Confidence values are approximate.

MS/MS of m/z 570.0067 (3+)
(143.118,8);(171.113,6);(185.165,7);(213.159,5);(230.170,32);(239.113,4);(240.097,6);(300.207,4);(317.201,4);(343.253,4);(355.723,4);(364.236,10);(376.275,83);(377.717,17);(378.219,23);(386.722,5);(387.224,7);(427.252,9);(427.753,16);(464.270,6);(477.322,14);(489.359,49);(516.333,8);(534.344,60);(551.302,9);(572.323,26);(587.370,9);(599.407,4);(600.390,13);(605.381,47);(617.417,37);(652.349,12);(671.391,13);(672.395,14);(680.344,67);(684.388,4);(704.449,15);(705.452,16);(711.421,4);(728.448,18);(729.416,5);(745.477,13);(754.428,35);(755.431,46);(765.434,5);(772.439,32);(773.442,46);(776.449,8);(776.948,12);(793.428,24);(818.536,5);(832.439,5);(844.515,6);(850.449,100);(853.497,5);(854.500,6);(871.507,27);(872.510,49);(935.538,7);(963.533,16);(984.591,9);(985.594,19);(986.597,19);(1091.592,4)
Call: [+229.1629]-SFSELGLQQLK[+229.1629] [very strong]
Modified residues: a TMT 6/10/11-plex tag on the N-terminus and a TMT 6/10/11-plex tag on K11
Elemental formula: C72[13C]8H132N16[15N]2O22
Monoisotopic mass: 1706.9973 Da
Precursor mass error: +0.6 ppm
Cleavages seen: 10 of 10
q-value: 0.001
Residues the ladder does not order: none
Identified fragments: 850.449 is b6 | 376.275 is y1 | 680.344 is b4 | 489.359 is y2 | 617.417 is y3 | 230.170 is tag ion | 793.428 is b5 | 728.448 is y4-NH3 | 963.533 is b7 | 745.477 is y4 | 600.390 is y3-NH3 | 652.349 is a4 | 551.302 is b3 | 935.538 is a7 | 854.500 is parent++ | 464.270 is b2 | 832.439 is b6-H2O | 765.434 is a5 | 317.201 is b1 | 599.407 is y3-H2O | 1091.592 is b8

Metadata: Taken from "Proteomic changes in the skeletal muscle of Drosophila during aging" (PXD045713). Sample source (organism): Drosophila melanogaster. Sample conditions: run type: fraction series; strain: w1118; material: thorax (skeletal muscle), male; mixed conditions: age 1 week and 8 weeks; fraction: 3. The peptides come from proteins digested with trypsin. How were the spectra acquired? On Orbitrap Fusion, using HCD.